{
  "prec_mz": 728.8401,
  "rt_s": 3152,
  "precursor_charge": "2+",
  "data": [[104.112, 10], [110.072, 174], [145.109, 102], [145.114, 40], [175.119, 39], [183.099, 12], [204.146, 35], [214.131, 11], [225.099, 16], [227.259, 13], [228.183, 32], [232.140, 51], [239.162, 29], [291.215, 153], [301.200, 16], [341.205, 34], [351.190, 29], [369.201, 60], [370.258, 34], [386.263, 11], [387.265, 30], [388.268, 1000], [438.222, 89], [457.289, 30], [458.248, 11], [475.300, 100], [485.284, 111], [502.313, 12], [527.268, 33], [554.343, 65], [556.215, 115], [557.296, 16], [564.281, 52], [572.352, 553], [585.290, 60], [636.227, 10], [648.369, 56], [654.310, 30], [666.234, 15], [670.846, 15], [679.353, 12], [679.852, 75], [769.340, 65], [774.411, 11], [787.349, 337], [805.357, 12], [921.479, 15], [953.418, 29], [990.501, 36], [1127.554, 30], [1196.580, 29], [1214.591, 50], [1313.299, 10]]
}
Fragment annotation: 291.215 = y1; 388.268 = y2; 475.300 = y3; 572.352 = y4; 774.411 = y6; 921.479 = y7; 232.140 = b1; 369.201 = b2; 370.258 = y2-18; 457.289 = y3-18; 554.343 = y4-18; 990.501 = y8-98; 1127.554 = y9-98; 564.281 = y9-98^2; 351.190 = b2-18; 438.222 = b3-98; 585.290 = b4-98; 787.349 = b6-98; 204.146 = a1; 341.205 = a2; 679.852 = p-98^2; 110.072 = imm H; 145.109 = intact tag
Call: (itraq4)-SHS(ph)FSDPSPK(itraq4)
ID confidence: confident, 99%
Modified residues: an iTRAQ 4-plex tag on the N-terminus, phosphorylation on S3 and an iTRAQ 4-plex tag on K10
Chemical formula: C55[13C]6H94N15[15N]2O22P
Mass error: +1.2 ppm
Share of listed intensity explained: 78%
Bonds covered: 8 of 9
Order taken from the database: S5-D6

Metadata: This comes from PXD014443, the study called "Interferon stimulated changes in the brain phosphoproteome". The sample was obtained from Mus musculus. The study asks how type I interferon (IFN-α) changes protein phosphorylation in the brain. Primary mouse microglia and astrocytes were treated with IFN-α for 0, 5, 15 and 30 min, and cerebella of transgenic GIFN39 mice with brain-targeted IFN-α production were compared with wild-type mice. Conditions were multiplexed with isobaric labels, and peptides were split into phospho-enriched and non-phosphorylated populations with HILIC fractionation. Conditions of this sample: material: primary astrocytes; extract: singly phosphorylated peptides; fraction: 2. Protease: trypsin. Acquisition instrument: Q Exactive.